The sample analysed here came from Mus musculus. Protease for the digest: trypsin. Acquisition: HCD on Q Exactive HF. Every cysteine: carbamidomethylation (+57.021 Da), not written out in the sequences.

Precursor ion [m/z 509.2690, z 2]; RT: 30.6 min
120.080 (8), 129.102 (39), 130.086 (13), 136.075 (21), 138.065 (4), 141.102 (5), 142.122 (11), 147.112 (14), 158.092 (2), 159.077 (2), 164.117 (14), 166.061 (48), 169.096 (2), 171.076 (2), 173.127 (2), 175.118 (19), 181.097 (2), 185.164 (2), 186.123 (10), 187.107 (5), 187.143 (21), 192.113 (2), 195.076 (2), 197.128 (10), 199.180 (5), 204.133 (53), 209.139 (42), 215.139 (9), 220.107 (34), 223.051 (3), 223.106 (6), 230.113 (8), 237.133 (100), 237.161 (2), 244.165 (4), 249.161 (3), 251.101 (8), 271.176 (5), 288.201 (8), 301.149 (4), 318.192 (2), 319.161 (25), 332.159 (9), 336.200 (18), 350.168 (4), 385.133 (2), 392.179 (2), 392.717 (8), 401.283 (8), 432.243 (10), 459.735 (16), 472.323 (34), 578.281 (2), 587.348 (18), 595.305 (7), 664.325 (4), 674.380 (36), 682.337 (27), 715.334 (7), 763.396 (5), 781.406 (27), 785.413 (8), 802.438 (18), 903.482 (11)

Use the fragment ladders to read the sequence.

The precursor at m/z 509.2690, charge 2+, has a neutral mass of 1016.523 Da.

The y ladder begins at 19.018 (water plus a proton) and is read from the C-terminus:
y1 147.112: +128.094 = K
y2 204.133: +57.021 = G
y3 319.161: +115.028 = D
y4 432.243: +113.082 = L/I
y5 595.305: +163.062 = Y
y6 682.337: +87.032 = S
y7 781.406: +99.069 = V
The whole peptide (MH+) lies 236.12 above the last y ion, matching a gap that may be H + V (this step gives no order)

From a start of one proton (1.007), the b ions read from the N-terminal end:
b2 237.133: +236.126 = a gap that may be H + V (this step gives no order)
b3 336.200: +99.067 = V

Partial sequence: <236.126>VSYLDGK. Read L as L or I.

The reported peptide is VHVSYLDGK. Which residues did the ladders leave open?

The gap of 236.126 is VH, calculated 236.127.
The whole peptide comes to 1016.529 Da, against 1016.523 measured.

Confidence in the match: 99%
Peak annotations: 147.112 = y1, 204.133 = y2, 319.161 = y3, 432.243 = y4, 595.305 = y5, 682.337 = y6, 781.406 = y7, 459.735 = y8^2, 237.133 = b2, 336.200 = b3, 129.102 = y1-H2O, 130.086 = y1-NH3, 186.123 = y2-H2O, 187.107 = y2-NH3, 301.149 = y3-H2O, 578.281 = y5-NH3, 664.325 = y6-H2O, 763.396 = y7-H2O, 318.192 = b3-H2O, 209.139 = a2, 223.106 = internal SY-CO, 251.101 = internal SY, 332.159 = internal VSY-H2O, 350.168 = internal VSY, 392.179 = internal YLD, 136.075 = immonium Y